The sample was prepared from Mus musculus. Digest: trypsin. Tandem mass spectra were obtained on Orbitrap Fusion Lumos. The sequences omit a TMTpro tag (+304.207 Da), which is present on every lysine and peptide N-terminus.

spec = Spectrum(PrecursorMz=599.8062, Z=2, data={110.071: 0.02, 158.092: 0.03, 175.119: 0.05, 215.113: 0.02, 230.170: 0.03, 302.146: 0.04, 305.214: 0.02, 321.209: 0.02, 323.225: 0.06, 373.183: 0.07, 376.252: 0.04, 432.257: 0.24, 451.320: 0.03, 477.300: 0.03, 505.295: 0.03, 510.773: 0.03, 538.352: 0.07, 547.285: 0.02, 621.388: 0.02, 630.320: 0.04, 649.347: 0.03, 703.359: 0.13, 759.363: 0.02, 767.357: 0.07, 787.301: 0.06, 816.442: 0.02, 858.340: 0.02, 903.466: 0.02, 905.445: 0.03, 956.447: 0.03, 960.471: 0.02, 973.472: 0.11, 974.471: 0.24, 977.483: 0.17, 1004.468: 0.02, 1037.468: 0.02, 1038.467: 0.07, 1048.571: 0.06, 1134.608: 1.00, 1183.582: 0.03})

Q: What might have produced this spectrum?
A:
  AEM[Oxidation]DLSGR	0.99

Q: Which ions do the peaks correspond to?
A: y1 (175.119), y4 (432.257), y5 (547.285), b1 (376.252), b2 (505.295), b4 (767.357), y1-NH3 (158.092), y2-NH3 (215.113), y3-NH3 (302.146), y6-CH4SO (630.320), y7-CH4SO (759.363), b4-CH4SO (703.359), b5-CH4SO (816.442), a2 (477.300), tag ion (305.214)

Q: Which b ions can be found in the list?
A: b1, b2 and b4.

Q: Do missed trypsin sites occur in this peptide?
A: No site was missed.